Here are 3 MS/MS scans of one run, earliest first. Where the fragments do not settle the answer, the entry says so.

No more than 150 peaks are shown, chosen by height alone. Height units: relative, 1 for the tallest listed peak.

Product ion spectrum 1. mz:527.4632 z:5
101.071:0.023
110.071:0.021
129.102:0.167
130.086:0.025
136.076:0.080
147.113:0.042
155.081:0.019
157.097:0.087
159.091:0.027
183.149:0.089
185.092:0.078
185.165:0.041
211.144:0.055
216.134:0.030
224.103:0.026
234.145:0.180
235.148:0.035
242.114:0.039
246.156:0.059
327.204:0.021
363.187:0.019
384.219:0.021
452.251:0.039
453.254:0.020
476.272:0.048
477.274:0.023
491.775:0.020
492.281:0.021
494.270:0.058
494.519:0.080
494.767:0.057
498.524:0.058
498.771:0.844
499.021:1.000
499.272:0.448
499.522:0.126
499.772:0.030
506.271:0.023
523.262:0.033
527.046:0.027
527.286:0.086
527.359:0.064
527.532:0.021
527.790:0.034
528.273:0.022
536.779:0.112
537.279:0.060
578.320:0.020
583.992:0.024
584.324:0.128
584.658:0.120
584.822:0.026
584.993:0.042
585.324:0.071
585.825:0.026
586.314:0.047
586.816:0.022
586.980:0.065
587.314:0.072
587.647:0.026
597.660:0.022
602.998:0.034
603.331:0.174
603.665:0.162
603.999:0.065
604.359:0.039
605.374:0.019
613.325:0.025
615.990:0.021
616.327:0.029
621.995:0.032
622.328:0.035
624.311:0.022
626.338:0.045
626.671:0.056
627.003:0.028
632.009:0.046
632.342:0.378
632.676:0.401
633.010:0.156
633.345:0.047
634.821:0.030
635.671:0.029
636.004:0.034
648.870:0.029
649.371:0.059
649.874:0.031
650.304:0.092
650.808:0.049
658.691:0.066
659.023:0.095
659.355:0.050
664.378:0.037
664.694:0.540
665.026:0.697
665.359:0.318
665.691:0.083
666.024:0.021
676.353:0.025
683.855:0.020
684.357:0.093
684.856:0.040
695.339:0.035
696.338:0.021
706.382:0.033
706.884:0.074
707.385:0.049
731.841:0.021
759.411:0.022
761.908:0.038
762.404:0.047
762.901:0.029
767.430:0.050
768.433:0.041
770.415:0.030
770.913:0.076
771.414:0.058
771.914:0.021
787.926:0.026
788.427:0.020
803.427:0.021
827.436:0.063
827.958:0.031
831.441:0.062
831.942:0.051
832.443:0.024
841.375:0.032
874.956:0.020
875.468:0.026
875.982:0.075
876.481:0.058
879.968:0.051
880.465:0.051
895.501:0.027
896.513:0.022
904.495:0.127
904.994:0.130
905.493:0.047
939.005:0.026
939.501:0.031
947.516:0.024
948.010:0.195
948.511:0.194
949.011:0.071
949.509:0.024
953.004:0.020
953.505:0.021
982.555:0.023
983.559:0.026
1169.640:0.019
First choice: LGHYGNRGSLEDYVGNREIAADAR (confidence 0.60)
Identified fragments: imm(H) at 110.071, imm(Y) at 136.076, y2 at 246.156, y10^2 at 536.779, y10^2 M+1 at 537.279, y11^2 at 586.314, y11^2 M+1 at 586.816, b12^2 at 650.304, b12^2 M+1 at 650.808, b13^2 at 731.841
Apparently also in the isolation window: IPSGPIQDKWSKYKLESK (4+, m/z 526.79): y1 at 147.113, b2 at 211.144, y2 at 234.145, y3 at 363.187, b5 at 452.251, y4 at 476.272, y6 at 767.430, y8 at 982.555

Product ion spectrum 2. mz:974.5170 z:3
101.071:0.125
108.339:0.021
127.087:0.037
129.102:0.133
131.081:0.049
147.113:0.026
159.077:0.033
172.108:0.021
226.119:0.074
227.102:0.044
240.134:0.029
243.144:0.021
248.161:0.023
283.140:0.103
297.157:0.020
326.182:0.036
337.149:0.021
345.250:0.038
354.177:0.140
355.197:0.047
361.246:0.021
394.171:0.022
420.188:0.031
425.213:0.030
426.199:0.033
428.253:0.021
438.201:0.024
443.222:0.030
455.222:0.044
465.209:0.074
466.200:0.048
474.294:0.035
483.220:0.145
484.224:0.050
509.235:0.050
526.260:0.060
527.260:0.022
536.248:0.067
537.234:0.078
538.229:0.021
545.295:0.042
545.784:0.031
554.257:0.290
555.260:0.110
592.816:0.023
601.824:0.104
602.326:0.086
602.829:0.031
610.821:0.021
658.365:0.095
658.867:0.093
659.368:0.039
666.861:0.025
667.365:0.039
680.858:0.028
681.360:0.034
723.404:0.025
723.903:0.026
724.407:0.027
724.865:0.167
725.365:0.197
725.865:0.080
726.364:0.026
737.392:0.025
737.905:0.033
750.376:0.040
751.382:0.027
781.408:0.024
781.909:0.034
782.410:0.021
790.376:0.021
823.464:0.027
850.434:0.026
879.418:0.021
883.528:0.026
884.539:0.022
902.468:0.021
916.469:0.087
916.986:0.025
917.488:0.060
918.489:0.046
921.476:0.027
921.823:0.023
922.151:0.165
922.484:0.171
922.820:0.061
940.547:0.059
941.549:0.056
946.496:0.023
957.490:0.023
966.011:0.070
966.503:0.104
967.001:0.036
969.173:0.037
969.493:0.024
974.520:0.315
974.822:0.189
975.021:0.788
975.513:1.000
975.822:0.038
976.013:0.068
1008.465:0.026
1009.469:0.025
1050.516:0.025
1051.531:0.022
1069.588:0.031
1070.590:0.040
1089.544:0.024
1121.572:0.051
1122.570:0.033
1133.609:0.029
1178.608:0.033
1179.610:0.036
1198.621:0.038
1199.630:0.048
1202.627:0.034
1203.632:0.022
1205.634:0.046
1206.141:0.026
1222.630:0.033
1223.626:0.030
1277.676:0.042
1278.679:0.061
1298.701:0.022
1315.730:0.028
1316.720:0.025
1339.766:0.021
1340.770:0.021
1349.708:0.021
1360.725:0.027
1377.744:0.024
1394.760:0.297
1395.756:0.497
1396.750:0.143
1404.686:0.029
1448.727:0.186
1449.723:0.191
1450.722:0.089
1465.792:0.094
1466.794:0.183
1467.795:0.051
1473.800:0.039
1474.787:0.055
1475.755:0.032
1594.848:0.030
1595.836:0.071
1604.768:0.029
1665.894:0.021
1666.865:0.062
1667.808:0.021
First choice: SAPEKNYKDTILLPETGFPMRGDLTK (confidence 0.90)
Molecular formula: C130H209N33O41S
Calculated mass: 2920.5004 Da
Backbone bonds with an ion: 10 of 25
Protein: Isoleucine--tRNA ligase (ileS, B2UM84)
Identified fragments: y1-H2O at 129.102, a2 at 131.081, y1 at 147.113, b2 at 159.077, y2 at 248.161, y3 at 361.246, b12^2 at 680.858, b12^2 M+1 at 681.360, y13^2 at 724.865, y13^2 M+1 at 725.365, y13^2 M+2 at 725.865, y13^2 M+3 at 726.364, b13^2 at 737.392, y14^2 at 781.408, y14^2 M+1 at 781.909, y14^2 M+2 at 782.410, b7 at 790.376, y8 at 917.488, y8 M+1 at 918.489, y24^3 at 921.823, y10 at 1121.572, y10 M+1 at 1122.570, y11 at 1222.630, y11 M+1 at 1223.626, b12 at 1360.725, y13 at 1448.727, y13 M+1 at 1449.723, y13 M+2 at 1450.722, b13 at 1473.800

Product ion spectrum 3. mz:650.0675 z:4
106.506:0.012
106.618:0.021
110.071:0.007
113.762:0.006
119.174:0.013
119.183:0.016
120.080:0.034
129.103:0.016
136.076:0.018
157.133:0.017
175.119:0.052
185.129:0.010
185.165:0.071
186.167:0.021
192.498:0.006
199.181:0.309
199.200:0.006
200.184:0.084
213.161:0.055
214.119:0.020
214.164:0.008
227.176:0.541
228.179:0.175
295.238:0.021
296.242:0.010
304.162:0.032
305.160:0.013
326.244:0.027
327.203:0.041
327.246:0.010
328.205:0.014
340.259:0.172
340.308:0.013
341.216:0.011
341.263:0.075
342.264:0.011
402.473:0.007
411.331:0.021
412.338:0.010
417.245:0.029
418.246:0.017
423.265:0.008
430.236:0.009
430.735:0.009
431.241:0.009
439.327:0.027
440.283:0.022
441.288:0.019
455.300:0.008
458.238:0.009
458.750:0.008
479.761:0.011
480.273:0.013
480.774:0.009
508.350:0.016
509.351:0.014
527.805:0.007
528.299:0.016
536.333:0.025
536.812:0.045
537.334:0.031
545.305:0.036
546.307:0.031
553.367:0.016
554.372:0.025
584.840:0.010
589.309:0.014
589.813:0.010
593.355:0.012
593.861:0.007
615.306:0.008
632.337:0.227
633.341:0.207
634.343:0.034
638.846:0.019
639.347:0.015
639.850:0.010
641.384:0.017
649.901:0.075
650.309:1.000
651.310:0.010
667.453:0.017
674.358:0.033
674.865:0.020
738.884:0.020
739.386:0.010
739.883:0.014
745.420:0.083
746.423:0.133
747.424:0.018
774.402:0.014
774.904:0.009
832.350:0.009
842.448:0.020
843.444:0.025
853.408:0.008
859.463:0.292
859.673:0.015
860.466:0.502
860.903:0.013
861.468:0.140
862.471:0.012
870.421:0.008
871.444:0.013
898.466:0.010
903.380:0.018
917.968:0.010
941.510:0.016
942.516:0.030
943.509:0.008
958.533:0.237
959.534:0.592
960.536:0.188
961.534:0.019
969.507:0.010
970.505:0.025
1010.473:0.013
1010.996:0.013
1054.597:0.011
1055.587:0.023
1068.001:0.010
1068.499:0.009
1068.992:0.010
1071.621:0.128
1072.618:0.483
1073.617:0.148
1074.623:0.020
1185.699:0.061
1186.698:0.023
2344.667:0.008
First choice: KPDNDFDAFAEAVYVPQDMIRR (confidence 0.90)
Molecular formula: C115H173N31O36S
Calculated mass: 2596.2380 Da
Backbone bonds with an ion: 9 of 21
Protein: Transcription termination factor Rho (rho, B2UQ10)
Identified fragments: imm(F) at 120.080, imm(Y) at 136.076, y1 at 175.119, y7^2 at 458.238, y9^2 at 589.309, y9^2 M+1 at 589.813, y10^2 at 638.846, y10^2 M+1 at 639.347, y10^2 M+2 at 639.850, y11^2 at 674.358, y11^2 M+1 at 674.865, y12^2 at 738.884, y12^2 M+1 at 739.386, y12^2 M+2 at 739.883, y13^2 at 774.402, y13^2 M+1 at 774.904, b7 at 832.350, y7-NH3 at 898.466, b8 at 903.380
Apparently also in the isolation window: ILIVNLSQLER (2+, m/z 649.40): b2 at 227.176, y2 at 304.162, b3 at 340.259, y3 at 417.245, b4 at 439.327, y4 at 545.305, b5 at 553.367, y5 at 632.337, y6 at 745.420, y7 at 859.463, y8 at 958.533, y9 at 1071.621

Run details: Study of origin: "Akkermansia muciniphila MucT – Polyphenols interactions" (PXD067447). Sampled organism(s): Akkermansia muciniphila ATCC BAA-835. Recorded for this sample: strain: MucT (ATCC BAA-835); material: cells; medium: basal medium; treatment: vehicle control; time: 12 h. Proteins were proteolysed with trypsin. Mass spectrometer: Orbitrap Exploris 480. Fragmentation method: HCD.